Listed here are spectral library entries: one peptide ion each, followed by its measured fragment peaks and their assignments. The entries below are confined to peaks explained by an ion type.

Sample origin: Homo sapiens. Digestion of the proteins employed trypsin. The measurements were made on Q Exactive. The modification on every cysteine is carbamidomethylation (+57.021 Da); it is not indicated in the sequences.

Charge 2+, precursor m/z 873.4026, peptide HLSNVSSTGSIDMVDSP
104.053[28] (M immonium)
110.071[8] (H immonium)
116.071[100] (y1)
175.071[4] (int. SS)
185.092[8] (y2-H2O)
203.066[15] (int. DS)
203.102[56] (y2)
203.120[5] (int. MV-CO)
215.102[6] (int. VD)
219.079[8] (int. DM-CO)
223.155[7] (a2)
229.118[5] (int. ID)
231.116[4] (int. MV)
247.074[17] (int. DM)
251.150[18] (b2)
300.118[20] (y3-H2O)
302.134[12] (int. VDS)
316.149[6] (int. SID)
318.127[6] (y3)
338.181[4] (b3)
346.142[15] (int. DMV)
373.170[9] (int. GSID)
399.186[6] (y4-H2O)
404.700[4] (b8-H2O(2+))
452.223[7] (b4)
461.169[7] (int. DMVD)
476.726[10] (b10-H2O(2+))
485.732[9] (b10(2+))
523.298[8] (a5)
533.269[16] (b11-H2O(2+))
551.292[39] (b5)
590.781[13] (b12-H2O(2+))
599.787[15] (b12(2+))
620.313[7] (b6-H2O)
638.324[18] (b6)
665.306[6] (b13(2+))
707.346[7] (b7-H2O)
725.356[13] (b7)
808.392[8] (b8-H2O)
826.403[16] (b8)
865.412[4] (b9-H2O)
883.423[9] (b9)
952.445[19] (b10-H2O)
970.456[21] (b10)
1065.531[15] (b11-H2O)
1083.539[18] (b11)
1180.549[4] (b12-H2O)
1198.566[62] (b12)
1301.610[4] (a13)
1311.592[4] (b13-H2O)
1329.607[39] (b13)
1400.680[4] (a14)
1428.675[23] (b14)
1543.702[19] (b15)
1612.734[4] (b16-H2O)
1630.736[10] (b16)
Assignment confidence: confident